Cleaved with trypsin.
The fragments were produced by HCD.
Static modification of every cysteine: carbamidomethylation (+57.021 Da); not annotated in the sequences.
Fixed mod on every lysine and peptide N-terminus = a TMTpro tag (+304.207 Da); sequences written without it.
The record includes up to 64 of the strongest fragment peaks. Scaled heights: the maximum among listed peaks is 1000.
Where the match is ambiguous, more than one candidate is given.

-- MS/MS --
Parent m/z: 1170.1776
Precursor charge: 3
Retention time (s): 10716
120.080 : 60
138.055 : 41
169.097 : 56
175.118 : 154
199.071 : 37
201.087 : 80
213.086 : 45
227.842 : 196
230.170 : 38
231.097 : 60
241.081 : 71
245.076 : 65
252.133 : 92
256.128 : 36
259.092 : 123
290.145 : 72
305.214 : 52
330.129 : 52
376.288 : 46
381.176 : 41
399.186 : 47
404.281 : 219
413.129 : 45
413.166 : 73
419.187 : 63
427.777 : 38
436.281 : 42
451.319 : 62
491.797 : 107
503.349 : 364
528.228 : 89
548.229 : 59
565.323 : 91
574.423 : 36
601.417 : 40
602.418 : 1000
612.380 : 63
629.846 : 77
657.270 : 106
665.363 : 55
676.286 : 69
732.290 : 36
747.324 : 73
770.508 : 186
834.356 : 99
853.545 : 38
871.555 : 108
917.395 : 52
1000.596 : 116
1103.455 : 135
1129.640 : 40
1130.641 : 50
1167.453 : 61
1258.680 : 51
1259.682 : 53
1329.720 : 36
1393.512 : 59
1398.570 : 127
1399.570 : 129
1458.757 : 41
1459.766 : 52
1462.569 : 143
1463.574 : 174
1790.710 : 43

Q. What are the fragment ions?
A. 602.418 b3; 503.349 b2; 404.281 b1; 770.508 b5; 1463.574 y13-98+i; 175.118 y1; 1462.569 y13-98; 1103.455 y10-64; 259.092 int(EE); 1000.596 b7; 871.555 b6; 657.270 int(PATEEE); 834.356 y7; 528.228 int(PATEE); 201.087 int(EA); 747.324 y6; 290.145 y2; 241.081 int(EE-18); 676.286 y5; 245.076 int(DE); 419.187 y3; 1167.453 y10; 120.080 Imm-F; 231.097 int(TE); 548.229 y4; 169.097 int(PA); 1259.682 b9+i; 305.214 cleaved tag; 917.395 y8-64; 330.129 int(EEA); 1459.766 b11+i; 1258.680 b9; 1130.641 b8+i; 399.186 int(PATE); 376.288 a1; 213.086 int(TE-18); 1458.757 b11; 1129.640 b8; 853.545 b6-18; 1329.720 b10; 574.423 a3

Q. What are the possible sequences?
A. VVVPATEEEAEVDEFPT(+79.97)DGEM(+15.99)SAQEEDR
Confidence: confident